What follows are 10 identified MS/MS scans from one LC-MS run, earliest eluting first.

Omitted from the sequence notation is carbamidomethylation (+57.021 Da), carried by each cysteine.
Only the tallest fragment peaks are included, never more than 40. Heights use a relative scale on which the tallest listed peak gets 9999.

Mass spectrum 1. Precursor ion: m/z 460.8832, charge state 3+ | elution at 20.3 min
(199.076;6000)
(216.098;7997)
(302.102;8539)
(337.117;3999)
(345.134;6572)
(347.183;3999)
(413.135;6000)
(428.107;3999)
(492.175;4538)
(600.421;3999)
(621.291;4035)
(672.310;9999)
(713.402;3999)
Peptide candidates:
  SQEM[+15.9949]ISQGEDIK - 0.90
Mods: oxidation on M4 | Explained intensity: 40% | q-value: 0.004 | Stretches of unproven order: S1-Q2, I5-K12
Ions assigned: 216.098 (b2 +SQ); 345.134 (b3 +E); 492.175 (b4 +M[+15.9949]); 672.310 (y6-NH3)

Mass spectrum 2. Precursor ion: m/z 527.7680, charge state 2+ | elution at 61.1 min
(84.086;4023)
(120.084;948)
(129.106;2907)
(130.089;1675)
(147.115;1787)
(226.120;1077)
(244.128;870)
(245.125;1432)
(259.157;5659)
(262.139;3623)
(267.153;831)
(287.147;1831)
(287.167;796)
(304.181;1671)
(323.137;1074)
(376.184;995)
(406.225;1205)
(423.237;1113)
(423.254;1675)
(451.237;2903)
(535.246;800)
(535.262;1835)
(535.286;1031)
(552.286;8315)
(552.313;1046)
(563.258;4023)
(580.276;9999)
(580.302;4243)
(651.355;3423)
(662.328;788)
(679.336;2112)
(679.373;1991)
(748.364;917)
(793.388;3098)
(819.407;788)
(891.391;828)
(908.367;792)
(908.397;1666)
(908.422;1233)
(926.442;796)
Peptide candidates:
  RFFEVNDK - 0.99
Mods: none | Explained intensity: 30% | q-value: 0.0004 | Source protein: Small ribosomal subunit protein bS1 (rpsA, P56008) | Stretches of unproven order: R1-F2, E4-V5
Ions assigned: 147.115 (y1 +K); 262.139 (y2 +D); 376.184 (y3 +N); 304.181 (b2 +RF); 451.237 (b3 +F); 793.388 (b6 +EVN); 908.422 (b7 +D); 244.128 (y2-H2O); 287.147 (b2-NH3); 563.258 (b4-NH3); 662.328 (b5-NH3); 891.391 (b7-NH3); 423.254 (a3); 120.084 (immonium F)

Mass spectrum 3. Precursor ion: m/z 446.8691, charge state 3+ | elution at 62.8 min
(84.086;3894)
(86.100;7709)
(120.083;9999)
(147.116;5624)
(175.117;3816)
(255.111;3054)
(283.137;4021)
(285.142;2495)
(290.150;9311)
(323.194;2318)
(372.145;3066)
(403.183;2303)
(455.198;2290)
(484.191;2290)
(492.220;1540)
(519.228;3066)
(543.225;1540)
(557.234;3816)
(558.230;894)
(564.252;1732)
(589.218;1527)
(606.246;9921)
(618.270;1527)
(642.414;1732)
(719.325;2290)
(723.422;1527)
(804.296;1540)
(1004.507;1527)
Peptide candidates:
  AQGDFTINSDDR - 0.99
Mods: none | Explained intensity: 45% | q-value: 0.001 | Stretches of unproven order: A1-D4, N8-D10
Ions assigned: 175.117 (y1 +R); 290.150 (y2 +D); 606.246 (y5 +NSD); 719.325 (y6 +I); 372.145 (b4); 519.228 (b5 +F); 589.218 (y5-NH3); 120.083 (immonium F)

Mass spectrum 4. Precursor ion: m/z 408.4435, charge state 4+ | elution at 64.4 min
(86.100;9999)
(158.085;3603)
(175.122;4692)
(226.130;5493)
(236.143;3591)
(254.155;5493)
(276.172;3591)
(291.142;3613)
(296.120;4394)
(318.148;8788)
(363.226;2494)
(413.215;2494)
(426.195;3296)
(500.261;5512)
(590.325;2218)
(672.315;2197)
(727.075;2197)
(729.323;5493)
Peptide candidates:
  M[+15.9949]GLPDTLGTGGDSHTR - 0.90
Mods: oxidation on M1 | Explained intensity: 38% | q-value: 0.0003 | Source protein: Aconitate hydratase B (acnB, P56418) | Stretches of unproven order: M1-L3, P4-T9, G11-D12, S13-H14
Ions assigned: 175.122 (y1 +R); 276.172 (y2 +T); 500.261 (y4 +SH); 672.315 (y6 +GD); 729.323 (y7 +G); 318.148 (b3 +M[+15.9949]GL)

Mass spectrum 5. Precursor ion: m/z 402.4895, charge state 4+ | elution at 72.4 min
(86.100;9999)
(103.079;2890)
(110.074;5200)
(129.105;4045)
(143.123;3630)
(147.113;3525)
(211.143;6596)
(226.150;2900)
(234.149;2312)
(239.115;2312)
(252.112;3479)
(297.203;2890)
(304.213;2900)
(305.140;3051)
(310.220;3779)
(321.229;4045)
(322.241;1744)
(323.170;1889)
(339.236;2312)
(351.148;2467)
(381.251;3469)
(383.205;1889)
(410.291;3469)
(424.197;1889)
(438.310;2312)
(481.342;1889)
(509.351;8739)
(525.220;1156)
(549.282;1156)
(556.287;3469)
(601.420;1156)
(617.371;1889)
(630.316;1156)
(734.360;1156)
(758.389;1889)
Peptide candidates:
  KPLVAIGGITTHNASK - 0.90
Mods: none | Explained intensity: 51% | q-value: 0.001 | Source protein: Thiamine-phosphate synthase (thiE, A0ABD7CDC2) | Stretches of unproven order: K1-L3, I6-I9, H12-A14
Ions assigned: 147.113 (y1 +K); 234.149 (y2 +S); 556.287 (y5 +HNA); 758.389 (y7 +TT); 339.236 (b3 +KPL); 438.310 (b4 +V); 509.351 (b5 +A); 321.229 (b3-H2O); 211.143 (b4-NH3++); 381.251 (internal-PLVA); 424.197 (internal-THNA); 86.100 (immonium L/I); 110.074 (immonium H)

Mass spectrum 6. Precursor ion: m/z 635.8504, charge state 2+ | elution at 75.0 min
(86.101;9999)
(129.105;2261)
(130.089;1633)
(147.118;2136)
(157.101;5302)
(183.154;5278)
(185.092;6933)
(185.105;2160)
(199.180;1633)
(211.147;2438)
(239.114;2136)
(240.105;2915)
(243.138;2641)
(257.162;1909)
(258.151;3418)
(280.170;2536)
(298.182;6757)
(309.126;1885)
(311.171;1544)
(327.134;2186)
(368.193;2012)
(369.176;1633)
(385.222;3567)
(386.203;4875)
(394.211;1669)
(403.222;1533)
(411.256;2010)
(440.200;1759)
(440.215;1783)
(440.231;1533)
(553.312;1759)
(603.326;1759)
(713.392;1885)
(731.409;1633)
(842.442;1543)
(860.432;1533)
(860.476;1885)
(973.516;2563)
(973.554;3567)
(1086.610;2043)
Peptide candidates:
  SPILEQSIQQK - 0.90
Mods: none | Explained intensity: 26% | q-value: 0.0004 | Stretches of unproven order: S1-P2, Q6-I8, Q9-K11
Ions assigned: 403.222 (y3 +QQK); 731.409 (y6 +QSI); 860.432 (y7 +E); 973.516 (y8 +L); 1086.610 (y9 +I); 185.092 (b2 +SP); 411.256 (b4 +IL); 386.203 (y3-NH3); 713.392 (y6-H2O); 842.442 (y7-H2O); 280.170 (b3-H2O)

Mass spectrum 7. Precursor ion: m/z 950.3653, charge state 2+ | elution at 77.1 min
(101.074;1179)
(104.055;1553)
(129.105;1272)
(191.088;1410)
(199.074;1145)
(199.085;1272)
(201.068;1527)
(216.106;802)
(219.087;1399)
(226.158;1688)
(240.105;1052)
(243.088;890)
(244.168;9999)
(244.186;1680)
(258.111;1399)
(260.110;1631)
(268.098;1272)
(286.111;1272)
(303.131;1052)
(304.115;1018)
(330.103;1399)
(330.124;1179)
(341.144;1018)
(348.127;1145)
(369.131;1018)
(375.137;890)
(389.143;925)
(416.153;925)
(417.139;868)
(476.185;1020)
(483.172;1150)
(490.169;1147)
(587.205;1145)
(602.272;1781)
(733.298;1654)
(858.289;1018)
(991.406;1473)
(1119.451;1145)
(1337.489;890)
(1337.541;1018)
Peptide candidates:
  MSESQSMQEEMQDDPK - 0.90
Mods: none | Explained intensity: 52% | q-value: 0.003 | Stretches of unproven order: M1-E3, S6-M7, E9-M11, Q12-D14, P15-K16
Ions assigned: 244.168 (y2 +PK); 602.272 (y5 +QDD); 991.406 (y8 +EEM); 1119.451 (y9 +Q); 1337.541 (y11 +SM); 733.298 (y12++ +Q); 348.127 (b3 +MSE); 226.158 (y2-H2O); 201.068 (b2-H2O); 417.139 (b4-H2O); 191.088 (a2); 258.111 (internal-QE); 303.131 (internal-SQS); 304.115 (internal-SES); 476.185 (internal-SMQE); 104.055 (immonium M)

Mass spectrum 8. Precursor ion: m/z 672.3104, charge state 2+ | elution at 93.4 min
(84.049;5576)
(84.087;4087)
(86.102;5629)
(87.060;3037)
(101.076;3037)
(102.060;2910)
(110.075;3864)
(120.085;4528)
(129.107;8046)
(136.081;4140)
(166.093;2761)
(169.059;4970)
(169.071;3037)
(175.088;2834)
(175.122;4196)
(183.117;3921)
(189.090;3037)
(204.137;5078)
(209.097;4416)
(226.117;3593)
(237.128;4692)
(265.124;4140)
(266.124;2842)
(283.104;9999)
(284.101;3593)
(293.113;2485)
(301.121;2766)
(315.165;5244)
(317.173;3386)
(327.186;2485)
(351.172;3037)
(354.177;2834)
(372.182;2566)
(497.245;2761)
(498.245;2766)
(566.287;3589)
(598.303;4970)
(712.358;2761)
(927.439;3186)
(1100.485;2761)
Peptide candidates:
  DKFEEEYIDR - 0.90
Mods: none | Explained intensity: 9% | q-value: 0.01 | Stretches of unproven order: D1-K2, F3-E6, Y7-D9
Ions assigned: 175.122 (y1 +R); 566.287 (y4 +YID); 1100.485 (y8); 226.117 (b2-H2O)

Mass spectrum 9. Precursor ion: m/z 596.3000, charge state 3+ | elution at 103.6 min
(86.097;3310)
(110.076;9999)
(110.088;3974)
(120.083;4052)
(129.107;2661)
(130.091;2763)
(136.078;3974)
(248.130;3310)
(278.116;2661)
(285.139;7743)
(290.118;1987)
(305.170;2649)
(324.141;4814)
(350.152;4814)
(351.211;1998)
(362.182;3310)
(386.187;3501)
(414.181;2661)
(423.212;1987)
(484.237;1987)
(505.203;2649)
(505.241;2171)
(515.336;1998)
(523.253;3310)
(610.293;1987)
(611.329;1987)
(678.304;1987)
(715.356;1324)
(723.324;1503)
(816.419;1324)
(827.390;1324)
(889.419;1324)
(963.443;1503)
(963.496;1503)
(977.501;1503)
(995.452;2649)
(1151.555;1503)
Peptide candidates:
  HFTHLSTGNYNPLSAK - 0.90
Mods: none | Explained intensity: 31% | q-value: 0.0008 | Source protein: Polyphosphate kinase (ppk, O25654) | Stretches of unproven order: H1-F2, H4-L5, G8-N9, Y10-K16
Ions assigned: 963.496 (y9); 1151.555 (y11 +ST); 285.139 (b2 +HF); 386.187 (b3 +T); 362.182 (b6++ +HLS); 995.452 (b9 +TGN); 816.419 (y15-H2O++); 86.097 (immonium L/I); 120.083 (immonium F); 136.078 (immonium Y)

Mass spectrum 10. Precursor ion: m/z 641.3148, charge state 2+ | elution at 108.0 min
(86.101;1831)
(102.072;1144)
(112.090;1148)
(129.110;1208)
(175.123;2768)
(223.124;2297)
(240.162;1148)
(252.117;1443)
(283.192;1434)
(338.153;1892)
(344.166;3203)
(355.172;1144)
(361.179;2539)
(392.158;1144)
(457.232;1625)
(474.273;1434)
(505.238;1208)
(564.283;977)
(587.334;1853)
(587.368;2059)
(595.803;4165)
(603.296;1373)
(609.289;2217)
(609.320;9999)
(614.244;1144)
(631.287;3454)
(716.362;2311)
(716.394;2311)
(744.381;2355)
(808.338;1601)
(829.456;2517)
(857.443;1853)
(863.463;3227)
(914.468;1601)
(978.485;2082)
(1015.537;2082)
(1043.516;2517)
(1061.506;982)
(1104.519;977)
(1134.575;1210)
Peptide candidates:
  M[+15.9949]RDFELIGER - 0.99
Mods: oxidation on M1 | Explained intensity: 40% | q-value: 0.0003 | Source protein: Proline--tRNA ligase (proS, P56124) | Stretches of unproven order: R2-D3, E5-L6, E9-R10
Ions assigned: 361.179 (y3 +GER); 474.273 (y4 +I); 716.394 (y6 +EL); 863.463 (y7 +F); 1134.575 (y9 +RD); 978.485 (b8); 457.232 (y4-NH3); 355.172 (b3-CH4SO); 631.287 (b5-CH4SO); 914.468 (b8-CH4SO); 1043.516 (b9-CH4SO); 609.320 (precursor-CH4SO++)

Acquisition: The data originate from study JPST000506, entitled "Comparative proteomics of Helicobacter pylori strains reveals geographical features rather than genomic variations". The proteins had been digested by trypsin.